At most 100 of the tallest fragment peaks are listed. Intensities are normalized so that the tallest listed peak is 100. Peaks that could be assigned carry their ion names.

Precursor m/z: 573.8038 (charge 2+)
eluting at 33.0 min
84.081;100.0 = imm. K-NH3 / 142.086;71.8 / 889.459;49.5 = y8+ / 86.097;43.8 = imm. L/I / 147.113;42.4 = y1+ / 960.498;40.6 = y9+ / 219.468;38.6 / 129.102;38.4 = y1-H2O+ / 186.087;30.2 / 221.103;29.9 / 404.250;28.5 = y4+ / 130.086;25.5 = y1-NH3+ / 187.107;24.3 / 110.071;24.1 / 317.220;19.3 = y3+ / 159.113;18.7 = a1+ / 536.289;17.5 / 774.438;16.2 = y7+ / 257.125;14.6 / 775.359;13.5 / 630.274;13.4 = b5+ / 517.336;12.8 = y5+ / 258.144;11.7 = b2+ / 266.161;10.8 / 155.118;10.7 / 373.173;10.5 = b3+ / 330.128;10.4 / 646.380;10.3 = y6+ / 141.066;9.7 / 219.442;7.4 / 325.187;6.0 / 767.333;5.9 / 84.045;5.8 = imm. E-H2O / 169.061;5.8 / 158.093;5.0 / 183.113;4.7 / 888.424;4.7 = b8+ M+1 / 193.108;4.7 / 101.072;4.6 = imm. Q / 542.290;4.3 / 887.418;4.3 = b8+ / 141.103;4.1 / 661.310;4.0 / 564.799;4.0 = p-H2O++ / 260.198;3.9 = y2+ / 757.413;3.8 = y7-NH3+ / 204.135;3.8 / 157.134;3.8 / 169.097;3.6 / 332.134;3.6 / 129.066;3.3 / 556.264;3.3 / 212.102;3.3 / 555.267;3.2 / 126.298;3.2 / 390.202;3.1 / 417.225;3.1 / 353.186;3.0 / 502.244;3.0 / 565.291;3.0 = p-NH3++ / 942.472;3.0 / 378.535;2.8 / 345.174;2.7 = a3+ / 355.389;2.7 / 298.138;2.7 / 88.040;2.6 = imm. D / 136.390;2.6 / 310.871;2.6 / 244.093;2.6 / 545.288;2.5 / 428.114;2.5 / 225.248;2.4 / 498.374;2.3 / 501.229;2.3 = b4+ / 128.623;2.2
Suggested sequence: K[+58.0055]ADQEISGLK
Confidence: likely
Next best: nothing close

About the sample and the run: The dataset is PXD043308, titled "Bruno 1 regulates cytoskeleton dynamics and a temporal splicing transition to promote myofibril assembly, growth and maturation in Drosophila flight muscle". The sample was taken from Drosophila melanogaster. Sample conditions: material: flight muscle. Proteins were digested with trypsin. Precursors were fragmented using HCD; instrument: Q Exactive HF.